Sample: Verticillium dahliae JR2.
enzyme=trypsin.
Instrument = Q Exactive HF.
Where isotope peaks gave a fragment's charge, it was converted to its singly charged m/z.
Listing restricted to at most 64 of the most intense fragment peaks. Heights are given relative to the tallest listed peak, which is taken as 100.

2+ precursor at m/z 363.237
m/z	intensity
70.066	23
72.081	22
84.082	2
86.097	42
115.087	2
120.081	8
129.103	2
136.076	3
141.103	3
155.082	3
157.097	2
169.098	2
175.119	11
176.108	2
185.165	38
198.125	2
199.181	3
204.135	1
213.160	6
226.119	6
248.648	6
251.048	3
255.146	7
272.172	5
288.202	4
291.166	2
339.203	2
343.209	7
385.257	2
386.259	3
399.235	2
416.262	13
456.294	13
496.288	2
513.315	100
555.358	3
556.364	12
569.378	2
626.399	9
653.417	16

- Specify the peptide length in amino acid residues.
  Residue count: 7.

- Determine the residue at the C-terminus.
  It is arginine (R).

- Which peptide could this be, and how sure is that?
  #1 VGIIAPR - confident, 99%

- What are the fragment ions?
  y1 at 175.119 | y2 at 272.172 | y3 at 343.209 | y4 at 456.294 | y5 at 569.378 | y6 at 626.399 | b2 at 157.097 | y2-17 at 255.146 | a2 at 129.103 | imm(P) at 70.066 | imm(V) at 72.081 | imm(L/I) at 86.097

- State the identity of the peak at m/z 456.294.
  The ion at m/z 456.294 is y4, corresponding to the last 4 residues (IAPR), charge 1+.

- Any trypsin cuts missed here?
  Zero missed sites.

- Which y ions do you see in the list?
  y1, y2, y3, y4, y5 and y6.

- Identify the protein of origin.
  Sulfite reductase [NADPH] subunit beta (BJF96_g9088, A0A2J8D6Q7), residues 346 to 352.